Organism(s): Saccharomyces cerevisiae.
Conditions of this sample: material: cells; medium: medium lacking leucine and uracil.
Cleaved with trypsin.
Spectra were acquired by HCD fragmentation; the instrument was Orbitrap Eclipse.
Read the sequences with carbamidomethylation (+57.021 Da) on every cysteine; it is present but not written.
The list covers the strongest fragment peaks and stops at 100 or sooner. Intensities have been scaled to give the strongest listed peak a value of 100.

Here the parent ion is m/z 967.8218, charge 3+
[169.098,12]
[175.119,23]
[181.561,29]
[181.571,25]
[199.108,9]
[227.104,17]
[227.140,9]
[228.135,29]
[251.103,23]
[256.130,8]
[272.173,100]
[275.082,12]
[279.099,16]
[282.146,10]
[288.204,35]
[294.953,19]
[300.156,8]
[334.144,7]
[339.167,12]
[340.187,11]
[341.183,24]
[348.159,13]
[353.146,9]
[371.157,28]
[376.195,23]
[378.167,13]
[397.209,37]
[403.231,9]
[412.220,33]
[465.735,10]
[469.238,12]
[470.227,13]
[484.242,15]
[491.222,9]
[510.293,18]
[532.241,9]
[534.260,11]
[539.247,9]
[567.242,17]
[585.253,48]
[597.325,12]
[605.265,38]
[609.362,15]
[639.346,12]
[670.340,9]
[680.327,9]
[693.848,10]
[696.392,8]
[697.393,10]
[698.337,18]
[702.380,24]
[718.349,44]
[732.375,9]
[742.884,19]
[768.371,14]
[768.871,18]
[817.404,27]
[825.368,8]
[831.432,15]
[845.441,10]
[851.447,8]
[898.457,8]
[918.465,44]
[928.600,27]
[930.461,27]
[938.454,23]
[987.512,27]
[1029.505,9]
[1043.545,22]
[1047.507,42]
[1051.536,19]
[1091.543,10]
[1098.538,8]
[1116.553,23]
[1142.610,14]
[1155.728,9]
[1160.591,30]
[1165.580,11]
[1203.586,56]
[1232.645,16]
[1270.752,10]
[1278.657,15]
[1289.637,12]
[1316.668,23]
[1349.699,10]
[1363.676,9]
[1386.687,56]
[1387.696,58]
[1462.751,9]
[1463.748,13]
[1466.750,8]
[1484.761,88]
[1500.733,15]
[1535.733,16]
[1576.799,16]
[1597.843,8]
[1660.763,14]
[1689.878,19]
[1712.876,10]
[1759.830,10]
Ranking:
#1 ISM(ox)VSPEK(ac)IVVCNPELESLINDSNR [very high]
Modifications: oxidation on M3 and acetylation on K8 | Theoretical neutral mass: 2900.4260 Da | Mass error: +6.1 ppm | Intensity explained: 33% | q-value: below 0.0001 | Protein: Coatomer subunit gamma (SEC21, P32074) | Protein positions: 332-356 | Measured neutral mass: 2900.444 Da
Identified fragments: y12 M+1 (1387.696), y12 (1386.687), y8 (918.465), y6 (718.349), y9 (1047.507), y5 (605.265), internal PEK(ac) (397.209), y10 (1160.591), b8 (930.461), y3 (376.195), y1 (175.119), b9 (1043.545), internal PEK(ac)I (510.293), internal SPEK(ac) (484.242), y13 (1500.733), internal PEK(ac)IV (609.362), y7 (831.432), b10 (1142.610), y14 (1660.763), b3 (348.159), y11 (1289.637), b5 (534.260), internal PEL (340.187), y15 (1759.830), b8²⁺ (465.735), y12²⁺ (693.848), y9-H2O (1029.505), y4 (491.222), internal SM(ox)V (334.144)